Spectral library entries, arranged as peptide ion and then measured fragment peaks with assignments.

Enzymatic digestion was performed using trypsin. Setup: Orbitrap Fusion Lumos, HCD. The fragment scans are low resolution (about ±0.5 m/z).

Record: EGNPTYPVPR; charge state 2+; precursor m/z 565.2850
169.1/11 [b2-H2O+]
171.1/10
173.1/22
175.1/9 [y1+]
181.1/6
187.2/9 [b2+]
199.1/9
201.1/17
255.1/8 [y2-NH3+]
272.2/16 [y2+]
283.2/17 [b3-H2O+]
284.2/5
301.1/9 [b3+]
344.3/7
371.2/5 [y3+]
415.4/33 [y7++]
416.3/6
424.5/7
435.2/5
436.3/6
442.3/5
446.2/10
455.3/13
463.3/18
464.2/16
465.4/6
468.4/100 [y4+]
469.3/19 [y4+ isotope]
472.2/7
481.3/6 [b5-H2O+]
482.2/5
516.3/4
547.5/8
548.4/10
620.3/7
621.3/8
627.2/6
631.4/43 [y5+]
632.4/17 [y5+ isotope]
675.3/5
692.3/4
718.4/7
732.4/28 [y6+]
733.4/10 [y6+ isotope]
734.4/17
735.3/25
736.3/13
742.5/7 [b7-NH3+]
758.5/12
811.5/5 [y7-H2O+]
812.4/8 [y7-NH3+]
829.5/92 [y7+]
830.5/45 [y7+ isotope]
831.5/7
847.4/5
848.5/17
849.4/7
850.5/5
855.5/7
889.5/6
930.4/6
960.6/13
1011.5/14
1012.5/8
Reliability: confident

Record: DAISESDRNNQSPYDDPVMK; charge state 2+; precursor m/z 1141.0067
197.1/8
278.2/23 [y2+]
279.2/4
300.1/5 [b3+]
328.2/8
376.2/4
377.3/6 [y3+]
474.3/100 [y4+]
475.3/19 [y4+ isotope]
476.3/6
491.2/14
492.2/4
578.3/6
589.3/19 [y5+]
590.3/6
687.4/6 [y6-NH3+]
704.4/4
782.7/12 [y13++]
874.5/4 [b8+]
883.7/8 [y15++]
895.9/5
945.0/4
964.5/14 [y8+]
965.4/6 [y8+ isotope]
988.5/4 [b9+]
992.5/4
1048.2/4 [y18++]
1051.5/7 [y9+]
1052.6/5 [y9+ isotope]
1083.8/16 [y19++]
1084.6/5
1090.6/6
1102.5/5 [b10+]
1123.6/4
1132.0/5 [prec-H2O++]
1132.8/21 [prec-NH3++]
1133.6/8
1143.3/8
1202.7/5 [a11+]
1230.6/16 [b11+]
1231.6/12 [b11+ isotope]
1232.5/4
1289.6/6 [a12+]
1290.7/5
1293.5/5 [y11+]
1299.6/5 [b12-H2O+]
1300.6/4
1317.6/29 [b12+]
1318.6/19 [b12+ isotope]
1319.6/5
1577.8/6 [b14+]
1578.7/7 [b14+ isotope]
1675.8/4 [b15-NH3+]
1692.8/32 [b15+]
1693.8/34 [b15+ isotope]
1694.8/12
1789.8/4 [b16-H2O+]
1790.7/7 [b16-NH3+]
1791.7/6 [b16-NH3+ isotope]
1807.8/81 [b16+]
1808.8/63 [b16+ isotope]
1809.8/32
1975.9/5 [a18+]
1977.1/6
Reliability: confident